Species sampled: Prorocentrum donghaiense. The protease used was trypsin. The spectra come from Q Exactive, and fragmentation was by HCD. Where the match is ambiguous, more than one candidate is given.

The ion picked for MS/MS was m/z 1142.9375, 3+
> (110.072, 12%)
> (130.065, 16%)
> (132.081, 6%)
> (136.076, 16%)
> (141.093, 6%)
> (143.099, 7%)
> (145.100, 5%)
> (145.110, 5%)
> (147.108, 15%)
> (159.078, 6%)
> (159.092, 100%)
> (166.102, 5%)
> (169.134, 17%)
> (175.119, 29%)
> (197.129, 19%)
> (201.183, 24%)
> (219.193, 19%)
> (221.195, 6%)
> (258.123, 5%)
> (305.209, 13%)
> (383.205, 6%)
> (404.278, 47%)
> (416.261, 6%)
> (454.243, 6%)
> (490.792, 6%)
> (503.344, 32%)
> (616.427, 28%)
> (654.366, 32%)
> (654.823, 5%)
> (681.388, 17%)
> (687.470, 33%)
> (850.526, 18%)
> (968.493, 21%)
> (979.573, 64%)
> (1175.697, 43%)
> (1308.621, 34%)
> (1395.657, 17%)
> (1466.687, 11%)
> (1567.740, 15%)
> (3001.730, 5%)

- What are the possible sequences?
  [+304.2054]-VVIAYEPVWAIGTGVTASPQDAQDTHAGIR
Posterior probability: 99%
Competing matches: none close

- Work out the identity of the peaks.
  m/z 175.12: y1
m/z 416.26: y4
m/z 654.37: y6
m/z 968.49: y9
m/z 1308.62: y12
m/z 654.82: y12^2+
m/z 1395.66: y13
m/z 1466.69: y14
m/z 1567.74: y15
m/z 404.28: b1
m/z 503.34: b2
m/z 616.43: b3
m/z 687.47: b4
m/z 850.53: b5
m/z 979.57: b6
m/z 1175.70: b8
m/z 169.13: internal PV-CO
m/z 197.13: internal PV
m/z 258.12: internal WA
m/z 383.21: internal PVW
m/z 454.24: internal PVWA
m/z 110.07: immonium H
m/z 136.08: immonium Y
m/z 159.09: immonium W
m/z 305.21: tag ion

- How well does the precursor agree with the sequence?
  m/z calculated: 1142.9368. Resulting error: +0.6 ppm.